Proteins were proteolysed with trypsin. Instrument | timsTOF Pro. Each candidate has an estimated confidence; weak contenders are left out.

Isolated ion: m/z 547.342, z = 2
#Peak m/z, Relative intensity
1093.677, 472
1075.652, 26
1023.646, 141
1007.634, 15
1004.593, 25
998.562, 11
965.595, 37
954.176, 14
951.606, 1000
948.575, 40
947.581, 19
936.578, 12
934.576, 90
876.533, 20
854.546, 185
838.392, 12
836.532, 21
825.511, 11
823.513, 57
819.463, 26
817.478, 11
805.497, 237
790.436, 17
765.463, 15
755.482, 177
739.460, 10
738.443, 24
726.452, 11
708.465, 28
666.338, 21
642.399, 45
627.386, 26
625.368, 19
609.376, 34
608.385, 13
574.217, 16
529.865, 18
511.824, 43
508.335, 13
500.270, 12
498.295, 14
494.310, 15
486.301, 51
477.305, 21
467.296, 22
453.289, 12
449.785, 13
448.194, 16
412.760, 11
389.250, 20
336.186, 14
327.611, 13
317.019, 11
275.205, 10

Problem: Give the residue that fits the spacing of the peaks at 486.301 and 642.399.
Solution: Gap of 156.098 observed, consistent with residue mass 156.101 for arginine (R).

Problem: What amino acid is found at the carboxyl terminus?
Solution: Residue: lysine (K).

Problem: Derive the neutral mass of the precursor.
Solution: Computed: 1092.669 Da. Method: (m/z − 1.00728) × 2.

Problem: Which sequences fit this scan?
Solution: AAPVIRPNKK [99%]

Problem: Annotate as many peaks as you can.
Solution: y(2)+ at 275.205; y(3)+ at 389.250; y(4)+ at 486.301; y(9)++ at 511.824; b(6)+ at 608.385; y(5)-NH3+ at 625.368; y(5)+ at 642.399; y(6)+ at 755.482; b(8)+ at 819.463; y(7)+ at 854.546; y(8)-NH3+ at 934.576; b(9)+ at 947.581; y(8)+ at 951.606; prec+ at 1093.677

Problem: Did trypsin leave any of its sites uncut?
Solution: 1 missed: after K9.

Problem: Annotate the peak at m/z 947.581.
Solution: Peak at m/z 947.581, assigned b(9)+: the first 9 residues (AAPVIRPNK), charge 1+.